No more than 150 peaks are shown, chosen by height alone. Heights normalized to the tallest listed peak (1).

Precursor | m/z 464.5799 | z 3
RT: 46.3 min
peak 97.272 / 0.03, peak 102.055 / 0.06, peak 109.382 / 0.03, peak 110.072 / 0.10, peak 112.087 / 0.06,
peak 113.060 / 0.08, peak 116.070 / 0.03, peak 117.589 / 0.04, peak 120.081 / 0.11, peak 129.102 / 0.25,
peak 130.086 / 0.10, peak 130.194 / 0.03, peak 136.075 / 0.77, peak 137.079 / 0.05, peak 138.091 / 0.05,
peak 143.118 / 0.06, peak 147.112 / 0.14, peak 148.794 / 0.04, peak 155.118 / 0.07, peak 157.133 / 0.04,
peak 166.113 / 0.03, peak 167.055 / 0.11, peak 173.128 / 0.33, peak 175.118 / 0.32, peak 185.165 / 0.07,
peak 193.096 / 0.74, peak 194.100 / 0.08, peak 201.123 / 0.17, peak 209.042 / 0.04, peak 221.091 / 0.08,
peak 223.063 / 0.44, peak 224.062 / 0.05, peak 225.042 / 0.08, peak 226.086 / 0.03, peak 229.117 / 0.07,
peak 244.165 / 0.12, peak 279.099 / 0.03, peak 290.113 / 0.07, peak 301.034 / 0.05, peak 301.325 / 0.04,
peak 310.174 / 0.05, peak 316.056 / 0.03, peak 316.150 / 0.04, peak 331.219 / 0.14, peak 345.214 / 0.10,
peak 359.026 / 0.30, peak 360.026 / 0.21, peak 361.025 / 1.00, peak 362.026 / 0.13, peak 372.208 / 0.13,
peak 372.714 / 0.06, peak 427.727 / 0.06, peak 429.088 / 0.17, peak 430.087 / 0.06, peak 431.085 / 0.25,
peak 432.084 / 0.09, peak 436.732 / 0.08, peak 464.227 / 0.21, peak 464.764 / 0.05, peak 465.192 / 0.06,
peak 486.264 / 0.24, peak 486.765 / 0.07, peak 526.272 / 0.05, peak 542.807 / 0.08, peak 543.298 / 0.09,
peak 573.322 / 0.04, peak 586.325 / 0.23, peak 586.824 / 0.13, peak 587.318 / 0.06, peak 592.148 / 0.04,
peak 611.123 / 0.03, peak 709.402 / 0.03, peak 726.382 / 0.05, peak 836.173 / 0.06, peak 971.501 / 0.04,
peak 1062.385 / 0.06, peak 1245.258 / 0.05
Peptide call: GYSIVESLPDRR
Reliability: 0.99
Modified residues: none; Molecular formula: C60H98N18O20; Intensity explained: 37%; Bond coverage: 8 of 11; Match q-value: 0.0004; Source protein: Exodeoxyribonuclease 7 large subunit (xseA, A0A0K2GHV3); Position in protein: 368-379; Species: Nitrospira moscoviensis; Residues the ladder does not order: G1-Y2, S7-L8, P9-D10
Peak annotations: 175.118 y1; 331.219 y2; 166.113 y2^2+; 543.298 y4; 372.208 y6^2+; 436.732 y7^2+; 486.264 y8^2+; 542.807 y9^2+; 586.325 y10^2+; 221.091 b2; 526.272 y4-NH3; 726.382 y6-NH3; 427.727 y7-H2O^2+; 290.113 b3-H2O; 193.096 a2; 316.150 int. VES; 102.055 immonium E; 112.087 immonium R-NH3; 136.075 immonium Y; 137.079 immonium Y 13C; 194.100 a2 13C; 486.765 y8^2+ 13C; 586.824 y10^2+ 13C

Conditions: The material is from Nitrospira moscoviensis. Recorded for this sample: run type: fraction series; strain: M-1; genome: NZ_CP011801.1; material: cells; medium: NOB mineral salts medium with nitrite; setting: membrane bioreactor, steady state; extract: soluble protein fraction, high pH reversed-phase fractionated; fraction: high pH fraction 3. Digested with trypsin. Mass spectrometer: Q Exactive.